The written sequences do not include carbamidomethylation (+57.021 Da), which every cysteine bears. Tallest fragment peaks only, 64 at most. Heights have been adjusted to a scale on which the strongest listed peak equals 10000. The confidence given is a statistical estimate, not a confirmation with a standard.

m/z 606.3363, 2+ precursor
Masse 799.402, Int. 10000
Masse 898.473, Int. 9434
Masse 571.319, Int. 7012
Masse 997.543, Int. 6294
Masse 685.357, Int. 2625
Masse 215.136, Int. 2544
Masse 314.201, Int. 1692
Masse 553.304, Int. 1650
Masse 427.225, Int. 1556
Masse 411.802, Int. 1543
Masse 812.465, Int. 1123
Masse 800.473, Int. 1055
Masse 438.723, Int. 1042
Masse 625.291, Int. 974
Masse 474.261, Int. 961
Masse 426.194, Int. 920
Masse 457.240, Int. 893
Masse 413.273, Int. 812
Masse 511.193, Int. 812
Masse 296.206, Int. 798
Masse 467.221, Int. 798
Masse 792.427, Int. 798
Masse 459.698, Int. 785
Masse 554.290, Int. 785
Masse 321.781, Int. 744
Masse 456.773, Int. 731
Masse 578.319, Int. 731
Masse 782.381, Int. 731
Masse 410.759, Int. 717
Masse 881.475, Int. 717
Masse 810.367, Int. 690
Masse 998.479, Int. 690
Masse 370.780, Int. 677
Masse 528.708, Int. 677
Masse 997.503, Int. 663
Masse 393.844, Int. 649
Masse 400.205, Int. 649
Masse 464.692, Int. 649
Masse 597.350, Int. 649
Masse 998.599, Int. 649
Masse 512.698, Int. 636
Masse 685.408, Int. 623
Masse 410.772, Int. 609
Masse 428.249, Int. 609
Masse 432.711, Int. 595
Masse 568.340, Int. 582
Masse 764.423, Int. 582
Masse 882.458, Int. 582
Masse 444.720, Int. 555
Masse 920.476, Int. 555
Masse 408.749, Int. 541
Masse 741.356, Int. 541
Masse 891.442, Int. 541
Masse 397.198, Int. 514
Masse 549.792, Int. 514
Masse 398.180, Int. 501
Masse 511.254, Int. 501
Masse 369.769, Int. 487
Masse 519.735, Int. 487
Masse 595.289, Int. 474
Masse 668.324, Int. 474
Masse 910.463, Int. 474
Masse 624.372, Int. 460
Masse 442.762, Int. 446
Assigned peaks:
799.402 y7
898.473 y8
571.319 y5
997.543 y9
685.357 y6
215.136 b2
314.201 b3
553.304 y5-H2O
427.225 int(VVNN)
474.261 y4
457.240 y4-NH3
413.273 b4
792.427 b8-NH3
554.290 y5-NH3
782.381 y7-NH3
400.205 y7²⁺
920.476 b9-H2O
668.324 y6-NH3
Match: TLVVNNPAEVR (confidence 99%)
Modified residues: none | Elemental formula: C52H90N16O17 | Theoretical neutral mass: 1210.6670 Da | Explained intensity: 61% | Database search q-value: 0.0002 | Cleavage: one end was not made by the enzyme | Order not shown by the fragments: T1-L2, A8-R11

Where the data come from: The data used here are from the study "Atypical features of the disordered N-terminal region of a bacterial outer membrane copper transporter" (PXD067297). The material is from Caulobacter vibrioides NA1000. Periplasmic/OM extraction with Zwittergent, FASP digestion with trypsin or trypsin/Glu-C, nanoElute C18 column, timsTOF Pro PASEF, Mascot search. The sample: strain: NA1000; medium: PYE. The digest was prepared with trypsin. Data acquired on timsTOF Pro.